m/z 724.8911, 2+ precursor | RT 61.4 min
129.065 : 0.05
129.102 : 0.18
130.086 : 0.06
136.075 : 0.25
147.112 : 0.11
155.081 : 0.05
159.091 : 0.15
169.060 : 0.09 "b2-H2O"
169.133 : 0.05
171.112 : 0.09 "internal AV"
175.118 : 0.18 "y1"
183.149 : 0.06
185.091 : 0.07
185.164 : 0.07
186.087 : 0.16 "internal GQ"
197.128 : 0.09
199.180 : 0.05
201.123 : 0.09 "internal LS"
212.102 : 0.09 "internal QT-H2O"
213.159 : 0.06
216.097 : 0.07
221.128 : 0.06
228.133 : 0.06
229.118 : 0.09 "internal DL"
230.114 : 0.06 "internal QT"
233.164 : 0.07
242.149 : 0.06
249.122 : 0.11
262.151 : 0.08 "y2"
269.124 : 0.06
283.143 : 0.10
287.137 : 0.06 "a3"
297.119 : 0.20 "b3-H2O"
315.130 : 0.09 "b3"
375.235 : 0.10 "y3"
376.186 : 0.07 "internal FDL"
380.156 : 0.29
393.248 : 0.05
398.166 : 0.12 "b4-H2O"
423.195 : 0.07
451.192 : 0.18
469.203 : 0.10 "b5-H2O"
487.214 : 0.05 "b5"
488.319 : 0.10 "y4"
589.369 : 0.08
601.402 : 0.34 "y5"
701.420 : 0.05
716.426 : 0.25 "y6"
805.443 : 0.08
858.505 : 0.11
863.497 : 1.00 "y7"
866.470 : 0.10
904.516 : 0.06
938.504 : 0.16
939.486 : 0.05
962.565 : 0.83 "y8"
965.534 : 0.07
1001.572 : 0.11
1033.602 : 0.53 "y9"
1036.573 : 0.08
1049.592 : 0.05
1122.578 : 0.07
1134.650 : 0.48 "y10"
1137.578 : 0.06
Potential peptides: {"EGQTAVFDLLLSR": 0.99}
Intensity explained: 59%; Backbone bonds with an ion: 10 of 12; Neutral mass: 1447.768 Da; Order not shown by the fragments: E1-Q3

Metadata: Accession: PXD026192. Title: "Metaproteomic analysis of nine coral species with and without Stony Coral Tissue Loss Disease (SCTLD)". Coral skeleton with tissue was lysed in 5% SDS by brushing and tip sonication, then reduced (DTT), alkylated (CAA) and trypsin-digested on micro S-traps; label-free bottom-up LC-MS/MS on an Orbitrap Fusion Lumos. The sample: organism: Meandrina meandrites; material: coral nubbin (tissue with skeleton). Enzyme used for proteolysis: trypsin. Instrument | Orbitrap Fusion Lumos.